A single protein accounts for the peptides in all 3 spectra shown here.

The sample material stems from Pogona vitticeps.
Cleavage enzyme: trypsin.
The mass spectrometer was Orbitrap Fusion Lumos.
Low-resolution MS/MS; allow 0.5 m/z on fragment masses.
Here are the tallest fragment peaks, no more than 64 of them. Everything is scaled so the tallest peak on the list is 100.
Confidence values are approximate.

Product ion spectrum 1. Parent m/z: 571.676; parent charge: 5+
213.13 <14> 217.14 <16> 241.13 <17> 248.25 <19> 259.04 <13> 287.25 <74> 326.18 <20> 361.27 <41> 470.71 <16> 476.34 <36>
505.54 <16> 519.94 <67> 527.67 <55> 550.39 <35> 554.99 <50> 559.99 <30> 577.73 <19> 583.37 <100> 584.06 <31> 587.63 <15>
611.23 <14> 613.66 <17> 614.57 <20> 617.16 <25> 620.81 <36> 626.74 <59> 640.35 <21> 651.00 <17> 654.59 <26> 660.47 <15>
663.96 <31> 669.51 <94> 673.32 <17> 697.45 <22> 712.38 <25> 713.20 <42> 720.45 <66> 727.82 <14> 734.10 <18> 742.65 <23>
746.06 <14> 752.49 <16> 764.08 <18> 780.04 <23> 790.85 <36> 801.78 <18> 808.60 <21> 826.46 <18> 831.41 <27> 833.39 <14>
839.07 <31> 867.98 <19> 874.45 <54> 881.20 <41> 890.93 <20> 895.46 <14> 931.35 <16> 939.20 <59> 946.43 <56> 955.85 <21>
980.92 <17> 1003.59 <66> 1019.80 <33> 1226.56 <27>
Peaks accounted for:
217.14  a2
248.25  y2
287.25  y5^2
361.27  y3
476.34  y4
527.67  b13^3
559.99  b14^3
583.37  b15^3
669.51  b17^3
720.45  y6
790.85  b13^2
831.41  y7-18
839.07  b14^2
874.45  b15^2
939.20  b16^2
1003.59  b17^2
Top hit: PFGNTHNKYKMNFPAEEEFPDLTK 0.99

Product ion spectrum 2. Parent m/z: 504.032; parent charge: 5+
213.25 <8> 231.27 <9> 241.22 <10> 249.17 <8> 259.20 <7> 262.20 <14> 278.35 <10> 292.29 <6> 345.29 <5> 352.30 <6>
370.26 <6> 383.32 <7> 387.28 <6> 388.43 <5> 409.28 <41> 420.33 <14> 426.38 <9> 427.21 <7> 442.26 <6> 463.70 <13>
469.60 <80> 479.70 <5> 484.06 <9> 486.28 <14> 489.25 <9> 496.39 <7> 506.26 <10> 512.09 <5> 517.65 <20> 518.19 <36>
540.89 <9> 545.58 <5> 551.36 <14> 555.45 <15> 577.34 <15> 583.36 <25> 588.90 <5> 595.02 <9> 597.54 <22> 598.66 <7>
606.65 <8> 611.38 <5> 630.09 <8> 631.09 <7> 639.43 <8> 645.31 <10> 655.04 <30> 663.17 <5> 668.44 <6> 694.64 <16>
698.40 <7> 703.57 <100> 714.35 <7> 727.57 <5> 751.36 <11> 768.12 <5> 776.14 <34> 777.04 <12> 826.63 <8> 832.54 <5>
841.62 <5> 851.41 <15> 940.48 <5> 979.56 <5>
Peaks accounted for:
262.20  b2
409.28  b3
426.38  y7^2
469.60  y12^3
486.28  y4
489.25  b4-17
506.26  b4
540.89  y9^2
577.34  b5
583.36  y5-17
597.54  y10^2
655.04  y11^2
694.64  y12-18^2
703.57  y12^2
714.35  y6
841.62  y14^2
851.41  y7
979.56  y8
Top hit: M(+15.99)NFPAEEEFPDLTKHNNHMAK 0.99

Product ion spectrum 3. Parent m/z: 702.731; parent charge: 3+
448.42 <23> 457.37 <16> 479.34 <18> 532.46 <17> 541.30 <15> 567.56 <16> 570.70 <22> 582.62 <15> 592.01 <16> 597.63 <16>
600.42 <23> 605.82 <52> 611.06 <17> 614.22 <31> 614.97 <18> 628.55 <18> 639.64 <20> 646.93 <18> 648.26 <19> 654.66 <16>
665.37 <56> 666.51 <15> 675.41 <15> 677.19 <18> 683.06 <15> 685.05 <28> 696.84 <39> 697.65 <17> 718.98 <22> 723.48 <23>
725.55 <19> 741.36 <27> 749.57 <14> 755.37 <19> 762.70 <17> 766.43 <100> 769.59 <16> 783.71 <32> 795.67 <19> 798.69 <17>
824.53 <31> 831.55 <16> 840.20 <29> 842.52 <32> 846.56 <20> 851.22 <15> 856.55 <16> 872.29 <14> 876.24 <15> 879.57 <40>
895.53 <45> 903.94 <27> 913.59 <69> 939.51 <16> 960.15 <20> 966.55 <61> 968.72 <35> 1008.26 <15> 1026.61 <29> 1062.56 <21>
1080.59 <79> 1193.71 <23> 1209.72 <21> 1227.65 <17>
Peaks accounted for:
457.37  b9^2
479.34  y4
597.63  y11^2
600.42  a6
614.22  b12^2
665.37  y6
666.51  y6 13C
696.84  p-18^3
723.48  b7-18
766.43  y7
783.71  y15^2
824.53  b8-18
840.20  y16^2
842.52  b8
879.57  y8
903.94  y17^2
913.59  b9
966.55  y9
968.72  y18^2
1026.61  b10
1080.59  y10
1193.71  y11
1209.72  b12-18
1227.65  b12
Top hit: AVEKLSITALNSLTGEFKGK 0.99

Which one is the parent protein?
Creatine kinase M-type (CKM, A0A6J0T6F6).

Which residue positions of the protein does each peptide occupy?
PFGNTHNKYKMNFPAEEEFPDLTK (2-25), MNFPAEEEFPDLTKHNNHMAK (12-32), AVEKLSITALNSLTGEFKGK (153-172).

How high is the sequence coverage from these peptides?
A total of 51 of 381 residues (13%).